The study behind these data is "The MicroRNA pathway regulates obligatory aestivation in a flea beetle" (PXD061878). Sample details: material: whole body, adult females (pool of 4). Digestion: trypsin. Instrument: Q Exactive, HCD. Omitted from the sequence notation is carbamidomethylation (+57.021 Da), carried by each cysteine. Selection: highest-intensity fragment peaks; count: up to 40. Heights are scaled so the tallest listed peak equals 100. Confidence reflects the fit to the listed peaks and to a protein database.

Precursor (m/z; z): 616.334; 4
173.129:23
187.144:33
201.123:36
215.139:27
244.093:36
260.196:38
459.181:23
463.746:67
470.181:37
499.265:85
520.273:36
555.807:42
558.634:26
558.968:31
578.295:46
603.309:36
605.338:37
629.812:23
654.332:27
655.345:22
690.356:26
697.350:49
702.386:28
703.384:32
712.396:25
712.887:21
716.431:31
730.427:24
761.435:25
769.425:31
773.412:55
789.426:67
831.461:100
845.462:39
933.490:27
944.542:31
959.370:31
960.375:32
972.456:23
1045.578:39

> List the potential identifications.
RIESFGVHAIVVDGHDVEELIK
Probability correct: 0.99

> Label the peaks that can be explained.
260.196 (y2), 187.144 (y3++), 730.427 (y6), 845.462 (y7), 520.273 (y9++), 558.634 (y15+++), 690.356 (b6), 789.426 (b7), 463.746 (b8++), 499.265 (b9++), 555.807 (b10++), 605.338 (b11++), 712.396 (b13++), 578.295 (b16+++), 654.332 (b18+++), 697.350 (b19+++), 703.384 (b13-H2O++), 761.435 (a7), 558.968 (y15+++ 13C)

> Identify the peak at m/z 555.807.
m/z 555.807 is assigned as b10++, that is, the first 10 residues (RIESFGVHAI), charge 2+.

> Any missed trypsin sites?
1, located after R1.

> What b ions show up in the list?
b6, b7, b8, b9, b10, b11, b13, b16, b18 and b19.